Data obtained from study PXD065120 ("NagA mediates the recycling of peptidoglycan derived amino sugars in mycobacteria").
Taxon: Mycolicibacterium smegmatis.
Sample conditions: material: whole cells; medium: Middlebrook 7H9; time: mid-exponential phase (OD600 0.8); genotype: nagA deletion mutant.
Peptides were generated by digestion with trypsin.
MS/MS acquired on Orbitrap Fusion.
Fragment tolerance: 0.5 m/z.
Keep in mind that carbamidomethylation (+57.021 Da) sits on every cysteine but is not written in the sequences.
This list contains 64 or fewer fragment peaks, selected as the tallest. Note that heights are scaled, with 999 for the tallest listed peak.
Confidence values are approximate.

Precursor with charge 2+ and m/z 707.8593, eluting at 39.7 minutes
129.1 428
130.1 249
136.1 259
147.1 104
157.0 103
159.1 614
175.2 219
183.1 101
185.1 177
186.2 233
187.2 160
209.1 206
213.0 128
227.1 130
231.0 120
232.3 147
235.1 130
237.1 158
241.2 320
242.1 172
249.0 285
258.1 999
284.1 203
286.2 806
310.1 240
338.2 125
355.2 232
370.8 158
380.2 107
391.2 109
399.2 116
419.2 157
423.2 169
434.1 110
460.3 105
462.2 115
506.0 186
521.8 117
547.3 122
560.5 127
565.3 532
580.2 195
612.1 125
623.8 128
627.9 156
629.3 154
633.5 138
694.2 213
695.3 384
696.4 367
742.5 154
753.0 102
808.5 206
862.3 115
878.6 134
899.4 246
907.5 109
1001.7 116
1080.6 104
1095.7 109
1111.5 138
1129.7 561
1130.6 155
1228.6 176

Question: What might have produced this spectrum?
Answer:
* WVTEGNYPLAHK: 99%

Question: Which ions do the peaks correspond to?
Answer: 147.1: y1 | 284.1: y2 | 355.2: y3 | 565.3: y5 | 899.4: y8 | 1129.7: y10 | 1228.6: y11 | 286.2: b2 | 129.1: y1-H2O | 547.3: y5-H2O | 1111.5: y10-H2O | 258.1: a2 | 136.1: immonium Y | 1130.6: y10 M+1

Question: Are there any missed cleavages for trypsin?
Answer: It has none.

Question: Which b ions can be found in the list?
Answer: b2.

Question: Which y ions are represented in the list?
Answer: y1, y2, y3, y5, y8, y10 and y11.